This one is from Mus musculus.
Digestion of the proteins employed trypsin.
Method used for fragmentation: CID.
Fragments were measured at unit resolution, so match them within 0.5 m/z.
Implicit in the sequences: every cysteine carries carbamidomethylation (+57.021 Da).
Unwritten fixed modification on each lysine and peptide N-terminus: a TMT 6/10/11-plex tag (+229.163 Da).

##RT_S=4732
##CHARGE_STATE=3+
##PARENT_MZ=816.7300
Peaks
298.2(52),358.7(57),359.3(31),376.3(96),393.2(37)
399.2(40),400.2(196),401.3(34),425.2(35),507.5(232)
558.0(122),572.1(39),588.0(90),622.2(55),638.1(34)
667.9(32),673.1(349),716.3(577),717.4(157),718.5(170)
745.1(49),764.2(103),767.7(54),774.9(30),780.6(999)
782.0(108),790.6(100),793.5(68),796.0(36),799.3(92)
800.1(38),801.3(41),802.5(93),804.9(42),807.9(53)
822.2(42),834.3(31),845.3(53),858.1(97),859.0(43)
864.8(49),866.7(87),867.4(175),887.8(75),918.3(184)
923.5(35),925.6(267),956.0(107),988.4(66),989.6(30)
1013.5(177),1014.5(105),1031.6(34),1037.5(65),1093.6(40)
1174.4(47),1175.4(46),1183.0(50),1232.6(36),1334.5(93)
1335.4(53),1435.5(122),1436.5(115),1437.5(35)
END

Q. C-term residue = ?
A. It is lysine (K).

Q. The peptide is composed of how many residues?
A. Peptide length = 18 residues.

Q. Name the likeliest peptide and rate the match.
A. ENGETEVDACTPAEPGWK - high, 99%

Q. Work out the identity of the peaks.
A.
* 358.7 = y4++
* 376.3 = y1
* 507.5 = y7++
* 558.0 = y8++
* 588.0 = b9++
* 667.9 = b10++
* 673.1 = y10++
* 716.3 = y4
* 717.4 = y4 isotope
* 718.5 = b11++
* 780.6 = y12++
* 802.5 = b13++
* 858.1 = b14-H2O++
* 866.7 = b14++
* 1013.5 = y7
* 1014.5 = y7 isotope
* 1174.4 = b9
* 1334.5 = b10
* 1335.4 = b10 isotope
* 1435.5 = b11
* 1436.5 = b11 isotope